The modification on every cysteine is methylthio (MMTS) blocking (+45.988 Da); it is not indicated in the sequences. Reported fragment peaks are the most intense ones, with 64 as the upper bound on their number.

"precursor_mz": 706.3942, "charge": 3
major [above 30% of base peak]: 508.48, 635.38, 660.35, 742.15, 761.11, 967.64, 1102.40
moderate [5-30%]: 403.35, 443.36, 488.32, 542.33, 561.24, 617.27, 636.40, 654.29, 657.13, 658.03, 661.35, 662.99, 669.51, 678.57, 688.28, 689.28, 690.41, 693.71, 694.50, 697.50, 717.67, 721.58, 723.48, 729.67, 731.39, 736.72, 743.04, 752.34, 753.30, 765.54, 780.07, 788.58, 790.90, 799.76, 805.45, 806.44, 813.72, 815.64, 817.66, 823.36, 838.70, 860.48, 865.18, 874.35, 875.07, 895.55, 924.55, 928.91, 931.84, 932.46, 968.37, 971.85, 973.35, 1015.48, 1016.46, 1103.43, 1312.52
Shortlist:
  VGQYLVAELEPIVAFVQNK, probability 0.99
Modified residues: none
Explained intensity: 40%
Bond coverage: 10 of 18
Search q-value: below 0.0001
Species: Bemisia tabaci
Order not shown by the fragments: V1-L5, L9-E10, P11-I12, V13-A14, N18-K19
Assigned peaks: b14 2+ 742.15, y9 2+ 508.48, y5 635.38, b6 660.35, y7 805.45, b15 2+ 815.64, y9 1015.48, b16 2+ 865.18, y4 488.32, y5 isotope 636.40, b8 860.48, b12 2+ 657.13, b6 isotope 661.35, b7 731.39, y9 isotope 1016.46, b5 561.24, y7 2+ 403.35, y6-H2O 688.28, y5-H2O 617.27, b13-H2O 2+ 697.50, y13 2+ 729.67, b17 2+ 928.91

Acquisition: The biological source of the sample is Bemisia tabaci. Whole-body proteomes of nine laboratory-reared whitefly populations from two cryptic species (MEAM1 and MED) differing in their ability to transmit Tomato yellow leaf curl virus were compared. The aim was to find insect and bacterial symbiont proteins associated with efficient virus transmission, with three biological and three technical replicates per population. Experimental condition: material: whole adult insects; medium: cotton seedlings. The peptides result from digestion with trypsin. Acquired on LTQ Orbitrap Velos. MS2 resolution: low (0.5 m/z tolerance).